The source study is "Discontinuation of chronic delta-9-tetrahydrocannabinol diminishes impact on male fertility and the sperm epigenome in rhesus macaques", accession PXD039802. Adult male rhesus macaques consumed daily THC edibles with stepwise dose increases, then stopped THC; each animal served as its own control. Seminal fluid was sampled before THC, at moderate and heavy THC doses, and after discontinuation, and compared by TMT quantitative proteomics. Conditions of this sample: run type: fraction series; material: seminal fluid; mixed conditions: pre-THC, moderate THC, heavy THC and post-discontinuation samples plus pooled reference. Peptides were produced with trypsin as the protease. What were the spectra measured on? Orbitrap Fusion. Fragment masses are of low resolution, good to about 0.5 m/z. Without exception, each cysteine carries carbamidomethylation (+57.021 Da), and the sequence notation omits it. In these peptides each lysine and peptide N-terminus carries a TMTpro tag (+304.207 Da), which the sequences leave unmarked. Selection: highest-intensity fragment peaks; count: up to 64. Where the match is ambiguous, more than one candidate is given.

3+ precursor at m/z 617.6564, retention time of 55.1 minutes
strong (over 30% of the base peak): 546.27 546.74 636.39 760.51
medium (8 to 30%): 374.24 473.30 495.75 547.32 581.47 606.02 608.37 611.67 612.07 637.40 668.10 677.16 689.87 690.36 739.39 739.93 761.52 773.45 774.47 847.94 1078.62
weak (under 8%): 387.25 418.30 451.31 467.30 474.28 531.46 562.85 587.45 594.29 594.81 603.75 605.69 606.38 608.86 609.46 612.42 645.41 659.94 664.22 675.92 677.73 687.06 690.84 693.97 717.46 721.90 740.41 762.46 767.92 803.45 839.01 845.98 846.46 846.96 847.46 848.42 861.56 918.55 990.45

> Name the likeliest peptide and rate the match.
ILNDTGCHYVGAAR
Match probability: 0.99
Lower-ranked matches: none in contention

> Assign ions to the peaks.
374.24 → y4
387.25 → y7(2+)
418.30 → b1
467.30 → y8(2+)
473.30 → y5
474.28 → y5 13C
495.75 → y9(2+)
531.46 → b2
546.27 → y10(2+)
608.37 → b8(2+)
612.07 → precursor-H2O(3+)
636.39 → y6
637.40 → y6 13C
645.41 → b3
689.87 → b9(2+)
717.46 → y13(2+)
739.39 → b10(2+)
760.51 → b4
761.52 → b4 13C
767.92 → b11(2+)
773.45 → y7
774.47 → y7 13C
803.45 → b12(2+)
839.01 → b13(2+)
861.56 → b5
918.55 → b6
990.45 → y9
1078.62 → b7

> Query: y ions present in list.
y4, y5, y6, y7, y8, y9, y10 and y13.

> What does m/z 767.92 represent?
It is b11(2+) at m/z 767.92: the first 11 residues (ILNDTGCHYVG), charge 2+.